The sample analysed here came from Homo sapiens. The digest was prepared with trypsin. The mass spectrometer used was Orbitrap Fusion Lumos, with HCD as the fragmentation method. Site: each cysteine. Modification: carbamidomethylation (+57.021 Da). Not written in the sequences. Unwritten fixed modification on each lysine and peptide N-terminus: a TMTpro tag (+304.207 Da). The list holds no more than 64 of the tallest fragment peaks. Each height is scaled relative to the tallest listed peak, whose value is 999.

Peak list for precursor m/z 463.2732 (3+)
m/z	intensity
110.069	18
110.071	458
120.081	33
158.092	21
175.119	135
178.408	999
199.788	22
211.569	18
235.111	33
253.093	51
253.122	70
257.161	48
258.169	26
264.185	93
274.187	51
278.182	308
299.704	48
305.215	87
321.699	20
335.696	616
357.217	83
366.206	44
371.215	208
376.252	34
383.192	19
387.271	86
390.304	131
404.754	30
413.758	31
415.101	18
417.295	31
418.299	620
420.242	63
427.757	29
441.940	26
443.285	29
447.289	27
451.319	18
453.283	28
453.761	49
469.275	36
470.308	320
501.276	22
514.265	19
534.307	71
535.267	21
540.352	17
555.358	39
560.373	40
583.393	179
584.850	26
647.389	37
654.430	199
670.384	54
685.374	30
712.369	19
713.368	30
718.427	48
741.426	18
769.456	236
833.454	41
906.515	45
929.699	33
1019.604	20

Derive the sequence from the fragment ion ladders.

The precursor at m/z 463.2732, charge 3+, has a neutral mass of 1386.798 Da.

y-ion ladder, read starting at the C-terminus, from H2O plus a proton (19.018):
y1 175.119: +156.101 = R
y2 274.187: +99.068 = V
y3 387.271: +113.084 = L/I
y4 534.307: +147.036 = M(+15.99)
y5 647.389: +113.082 = L/I
y6 718.427: +71.038 = A
y7 833.454: +115.027 = D
From the last y ion to the intact peptide (MH+): 554.35 = a gap (could be H + L/I, after taking off the terminal +304.21, in either order)

b-ion series, N-terminus onward, starting at 1.007 (a proton):
b1 418.299: +417.292 = L/I with the terminal +304.21
b2 555.358: +137.059 = H
b3 670.384: +115.026 = D
b4 741.426: +71.042 = A

Record: peptide LHDAIM[+15.9949]IVR, matched; mass 1386.798 Da, calculated. Telling L from I takes more than these masses.

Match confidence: secure, 99%
Labelled peaks:
| m/z | ion |
|---|---|
| 418.299 | b1 |
| 335.696 | b3^2+ |
| 110.071 | immonium H |
| 470.308 | y4-CH4SO |
| 278.182 | b2^2+ |
| 769.456 | y7-CH4SO |
| 371.215 | b4^2+ |
| 654.430 | y6-CH4SO |
| 583.393 | y5-CH4SO |
| 175.119 | y1 |
| 390.304 | a1 |
| 305.215 | cleaved tag |
| 387.271 | y3 |
| 534.307 | y4 |
| 670.384 | b3 |
| 253.093 | int HD |
| 274.187 | y2 |
| 718.427 | y6 |
| 257.161 | y2-NH3 |
| 906.515 | y8-CH4SO |
| 833.454 | y7 |
| 555.358 | b2 |
| 647.389 | y5 |
| 427.757 | b5^2+ |
| 441.940 | p-CH4SO^3+ |
| 501.276 | b6^2+ |
| 158.092 | y1-NH3 |
| 741.426 | b4 |